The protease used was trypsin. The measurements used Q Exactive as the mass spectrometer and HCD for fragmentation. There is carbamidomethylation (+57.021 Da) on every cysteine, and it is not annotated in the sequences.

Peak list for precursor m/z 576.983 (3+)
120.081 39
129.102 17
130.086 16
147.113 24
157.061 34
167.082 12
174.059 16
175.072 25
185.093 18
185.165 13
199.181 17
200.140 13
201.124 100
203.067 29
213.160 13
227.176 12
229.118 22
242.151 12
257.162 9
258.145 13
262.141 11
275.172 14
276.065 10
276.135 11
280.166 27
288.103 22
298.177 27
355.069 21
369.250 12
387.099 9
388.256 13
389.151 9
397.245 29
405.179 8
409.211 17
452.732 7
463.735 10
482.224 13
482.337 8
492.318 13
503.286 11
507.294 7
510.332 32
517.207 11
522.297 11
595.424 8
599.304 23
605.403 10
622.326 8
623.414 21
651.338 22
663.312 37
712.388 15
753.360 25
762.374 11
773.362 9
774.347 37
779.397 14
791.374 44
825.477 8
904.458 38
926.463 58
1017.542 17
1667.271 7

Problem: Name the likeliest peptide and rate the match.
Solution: SDPSIVLLLQCDIQK - firm, 99%

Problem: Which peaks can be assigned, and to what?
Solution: 147.113 [y1], 275.172 [y2], 388.256 [y3], 503.286 [y4], 663.312 [y5], 791.374 [y6], 904.458 [y7], 452.732 [y7++], 1017.542 [y8], 203.067 [b2], 599.304 [b6], 712.388 [b7], 825.477 [b8], 129.102 [y1-H2O], 130.086 [y1-NH3], 257.162 [y2-H2O], 258.145 [y2-NH3], 773.362 [y6-H2O], 774.347 [y6-NH3], 482.224 [b5-H2O], 175.072 [a2], 280.166 [internal PSI-H2O], 298.177 [internal PSI], 389.151 [internal CDI], 397.245 [internal PSIV], 510.332 [internal PSIVL], 517.207 [internal LQCD], 623.414 [internal PSIVLL]
Probably co-isolated: DIFQEIFDK/2 at m/z 577.79, with 229.118 [b2], 262.141 [y2], 409.211 [y3], 522.297 [y4], 651.338 [y5], 779.397 [y6], 926.463 [y7]